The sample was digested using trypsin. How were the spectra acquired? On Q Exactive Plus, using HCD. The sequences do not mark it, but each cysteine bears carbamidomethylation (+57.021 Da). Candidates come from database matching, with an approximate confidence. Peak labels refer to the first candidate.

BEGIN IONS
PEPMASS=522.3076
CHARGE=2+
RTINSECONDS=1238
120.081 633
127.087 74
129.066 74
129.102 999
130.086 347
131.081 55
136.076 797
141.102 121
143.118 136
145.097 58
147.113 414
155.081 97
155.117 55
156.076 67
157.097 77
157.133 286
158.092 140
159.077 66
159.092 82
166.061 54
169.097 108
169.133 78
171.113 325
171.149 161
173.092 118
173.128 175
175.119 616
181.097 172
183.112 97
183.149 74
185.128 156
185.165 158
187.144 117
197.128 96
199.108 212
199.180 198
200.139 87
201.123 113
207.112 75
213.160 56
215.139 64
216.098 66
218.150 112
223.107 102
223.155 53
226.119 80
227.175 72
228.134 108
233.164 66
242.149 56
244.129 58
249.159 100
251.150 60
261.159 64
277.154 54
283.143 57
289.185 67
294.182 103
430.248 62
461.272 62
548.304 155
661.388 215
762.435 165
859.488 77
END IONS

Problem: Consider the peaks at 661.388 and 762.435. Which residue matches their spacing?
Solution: The observed gap, 101.047, agrees with the residue mass of threonine (T), 101.048.

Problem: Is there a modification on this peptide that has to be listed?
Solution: No reportable modification.

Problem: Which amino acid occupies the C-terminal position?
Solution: The residue is lysine (K).

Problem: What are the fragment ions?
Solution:
ion	m/z
y1	147.113
y2	218.150
y3	289.185
y5	461.272
y6	548.304
y7	661.388
y8	762.435
y9	859.488
y9^2	430.248
b2	185.128
y1-18	129.102
y1-17	130.086
y2-18	200.139
y2-17	201.123
a2	157.133
int. TAA-18	226.119
int. TAA	244.129

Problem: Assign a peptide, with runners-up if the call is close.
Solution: IAPTLSTAAAK 99%

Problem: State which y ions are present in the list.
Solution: y1, y2, y3, y5, y6, y7, y8 and y9.

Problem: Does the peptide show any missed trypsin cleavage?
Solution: No missed cleavages.

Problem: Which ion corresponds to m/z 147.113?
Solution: m/z: 147.113 | Ion: y1 | Description: the last residue (K), charge 1+